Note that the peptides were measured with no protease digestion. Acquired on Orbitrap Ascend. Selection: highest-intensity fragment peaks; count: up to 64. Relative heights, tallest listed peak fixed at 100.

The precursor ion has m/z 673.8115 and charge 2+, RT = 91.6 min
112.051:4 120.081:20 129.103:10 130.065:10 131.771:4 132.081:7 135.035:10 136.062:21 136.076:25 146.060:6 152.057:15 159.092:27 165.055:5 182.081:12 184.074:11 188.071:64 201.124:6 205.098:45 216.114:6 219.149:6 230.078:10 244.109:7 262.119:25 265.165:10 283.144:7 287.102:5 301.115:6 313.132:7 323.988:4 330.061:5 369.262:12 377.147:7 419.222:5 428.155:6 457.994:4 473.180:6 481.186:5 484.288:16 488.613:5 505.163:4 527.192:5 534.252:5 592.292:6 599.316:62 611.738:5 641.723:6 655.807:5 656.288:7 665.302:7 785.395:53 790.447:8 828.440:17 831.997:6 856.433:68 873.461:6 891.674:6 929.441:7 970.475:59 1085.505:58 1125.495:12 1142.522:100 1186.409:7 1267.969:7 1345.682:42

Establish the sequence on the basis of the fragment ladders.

The precursor at m/z 673.8115 with charge 2+ has a neutral mass of 1345.608 Da.

For the y series, read from the C-terminus and start from water plus a proton (19.018):
y1 205.098: +186.080 = W
y2 262.119: +57.021 = G
y3 377.147: +115.028 = D
Final y -> MH+: 969.47 = unidentified residues

Here is the b series, read from the N-terminus and starting from a proton (1.007):
b 369.262: +368.255 = unidentified residues
b 484.288: +115.026 = D
b 599.316: +115.028 = D
b 785.395: +186.079 = W
b 856.433: +71.038 = A
b 970.475: +114.042 = N
b 1085.505: +115.030 = D
b 1142.522: +57.017 = G
Last b ion to MH+ minus water: 186.08 = W

Sequence with mass gaps: [368.255]DDWANDGW.

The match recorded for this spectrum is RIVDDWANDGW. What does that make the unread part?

Gap 368.255 -> RIV (368.254)
Peptide mass: 1345.605 Da (calculated).

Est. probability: 99%
Marked peaks:
205.10: y1
262.12: y2
377.15: y3
369.26: b3
484.29: b4
599.32: b5
785.40: b6
856.43: b7
970.48: b8
1085.51: b9
1142.52: b10
244.11: y2-H2O
473.18: y4-H2O
534.25: b9-H2O++
1125.50: b10-NH3
828.44: a7
665.30: prec-NH3++
230.08: internal ND
301.12: internal AND
159.09: Imm-W